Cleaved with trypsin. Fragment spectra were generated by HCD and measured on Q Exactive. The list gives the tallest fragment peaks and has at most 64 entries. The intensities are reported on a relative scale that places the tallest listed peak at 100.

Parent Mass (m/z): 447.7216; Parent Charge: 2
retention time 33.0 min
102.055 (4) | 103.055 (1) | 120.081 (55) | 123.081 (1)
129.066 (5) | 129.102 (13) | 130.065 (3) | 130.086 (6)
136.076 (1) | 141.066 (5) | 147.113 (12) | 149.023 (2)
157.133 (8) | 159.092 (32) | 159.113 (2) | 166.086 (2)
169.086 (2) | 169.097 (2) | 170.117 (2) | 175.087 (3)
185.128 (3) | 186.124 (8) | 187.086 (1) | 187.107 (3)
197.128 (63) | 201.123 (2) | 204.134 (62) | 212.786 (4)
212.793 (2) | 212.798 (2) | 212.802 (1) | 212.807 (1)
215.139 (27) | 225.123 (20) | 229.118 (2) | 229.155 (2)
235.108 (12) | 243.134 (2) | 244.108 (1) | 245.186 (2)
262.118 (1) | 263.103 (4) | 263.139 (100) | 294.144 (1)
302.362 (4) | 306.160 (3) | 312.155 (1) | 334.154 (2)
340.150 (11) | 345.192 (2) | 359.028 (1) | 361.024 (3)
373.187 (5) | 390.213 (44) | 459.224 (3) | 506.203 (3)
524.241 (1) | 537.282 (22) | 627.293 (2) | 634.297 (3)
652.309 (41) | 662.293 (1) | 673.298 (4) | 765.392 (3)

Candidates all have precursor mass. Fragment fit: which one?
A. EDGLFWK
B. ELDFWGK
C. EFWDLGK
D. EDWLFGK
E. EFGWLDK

Choice B (ELDFWGK).

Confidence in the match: very strong, 99%
Fragment ions: y1 147.11, y2 204.13, y3 390.21, y4 537.28, y5 652.31, y6 765.39, b2 243.13, y1-H2O 129.10, y1-NH3 130.09, y2-H2O 186.12, y2-NH3 187.11, y3-NH3 373.19, y5-H2O 634.30, b2-H2O 225.12, b3-H2O 340.15, b5-H2O 673.30, a1 102.06, a2 215.14, internal LD-CO 201.12, internal LD 229.12, internal DF-CO 235.11, internal WG 244.11, internal DF 263.10, internal FW-CO 306.16, internal FW 334.15, internal DFWG 506.20, immonium F 120.08, immonium W 159.09